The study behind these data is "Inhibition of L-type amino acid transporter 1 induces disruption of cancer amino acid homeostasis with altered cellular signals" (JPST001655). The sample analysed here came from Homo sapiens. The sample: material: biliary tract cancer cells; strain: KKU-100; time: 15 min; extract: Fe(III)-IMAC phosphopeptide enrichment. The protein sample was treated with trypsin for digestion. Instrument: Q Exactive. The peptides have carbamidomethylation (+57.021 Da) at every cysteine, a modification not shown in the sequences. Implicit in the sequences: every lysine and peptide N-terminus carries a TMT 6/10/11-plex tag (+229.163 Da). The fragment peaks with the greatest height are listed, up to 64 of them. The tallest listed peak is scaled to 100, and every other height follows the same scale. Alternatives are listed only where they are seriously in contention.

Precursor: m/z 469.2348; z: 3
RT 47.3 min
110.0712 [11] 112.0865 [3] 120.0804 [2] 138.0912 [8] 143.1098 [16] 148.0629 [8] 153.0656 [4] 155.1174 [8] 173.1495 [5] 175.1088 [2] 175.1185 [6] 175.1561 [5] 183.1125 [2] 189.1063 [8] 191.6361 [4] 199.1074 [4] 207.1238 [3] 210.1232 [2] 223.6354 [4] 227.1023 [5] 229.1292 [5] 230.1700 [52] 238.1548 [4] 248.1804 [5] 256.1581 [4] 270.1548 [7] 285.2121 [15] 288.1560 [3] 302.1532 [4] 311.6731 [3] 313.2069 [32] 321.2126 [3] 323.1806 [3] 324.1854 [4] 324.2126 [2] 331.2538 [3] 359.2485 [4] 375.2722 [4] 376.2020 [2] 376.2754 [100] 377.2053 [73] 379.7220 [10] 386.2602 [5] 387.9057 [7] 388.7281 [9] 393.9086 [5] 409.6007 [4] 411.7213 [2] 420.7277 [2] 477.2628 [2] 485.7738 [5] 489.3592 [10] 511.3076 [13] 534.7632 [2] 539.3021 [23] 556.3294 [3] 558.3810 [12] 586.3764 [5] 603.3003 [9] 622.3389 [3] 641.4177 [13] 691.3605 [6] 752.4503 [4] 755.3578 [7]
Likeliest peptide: M[Oxidation]PEM[Oxidation]S[Phospho]IK
Match confidence: high
PTMs: oxidation on M1, oxidation on M4 and phosphorylation on S5
Elemental formula: C51[13C]8H103N10[15N]2O20PS2
Calculated monoisotopic mass: 1404.6800 Da
Mass error: +1.8 ppm
Cleavages seen: 4 of 6
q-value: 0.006
Taxon: Homo sapiens
Measured neutral mass: 1404.683 Da
Fragment matches: y1 at 376.2754, b1 at 377.2053, intact tag at 230.1700, b3-CH4SO at 539.3021, y3-H3PO4 at 558.3810, y2 at 489.3592, b3 at 603.3003, y1-NH3 at 359.2485